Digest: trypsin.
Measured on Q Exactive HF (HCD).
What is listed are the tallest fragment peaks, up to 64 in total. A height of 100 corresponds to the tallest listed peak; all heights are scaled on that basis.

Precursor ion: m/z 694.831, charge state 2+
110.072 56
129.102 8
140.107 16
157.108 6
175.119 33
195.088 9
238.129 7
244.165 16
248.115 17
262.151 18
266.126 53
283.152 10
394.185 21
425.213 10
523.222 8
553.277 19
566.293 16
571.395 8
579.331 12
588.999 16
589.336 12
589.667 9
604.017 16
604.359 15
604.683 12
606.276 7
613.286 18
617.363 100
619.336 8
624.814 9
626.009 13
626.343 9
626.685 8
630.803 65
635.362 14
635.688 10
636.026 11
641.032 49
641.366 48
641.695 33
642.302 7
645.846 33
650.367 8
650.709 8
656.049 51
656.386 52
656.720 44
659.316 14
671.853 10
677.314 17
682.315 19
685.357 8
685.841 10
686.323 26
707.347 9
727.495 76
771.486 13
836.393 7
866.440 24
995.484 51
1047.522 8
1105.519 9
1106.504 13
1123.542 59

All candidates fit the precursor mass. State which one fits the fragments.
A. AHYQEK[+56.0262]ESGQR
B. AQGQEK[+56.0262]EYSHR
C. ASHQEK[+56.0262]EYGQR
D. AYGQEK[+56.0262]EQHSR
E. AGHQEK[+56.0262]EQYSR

Answer: E, AGHQEK[+56.0262]EQYSR. Ion matches (b and y): 2 for A, 2 for B, 2 for C, 3 for D and 15 for E.

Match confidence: 0.90
Fragment assignments:
175.119: y1
262.151: y2
425.213: y3
553.277: y4
682.315: y5
866.440: y6
995.484: y7
1123.542: y8
630.803: y9(2+)
659.316: y10(2+)
266.126: b3
394.185: b4
523.222: b5
707.347: b6
836.393: b7
157.108: y1-H2O
1105.519: y8-H2O
1106.504: y8-NH3
248.115: b3-H2O
238.129: a3
686.323: prec-NH3(2+)
110.072: immonium H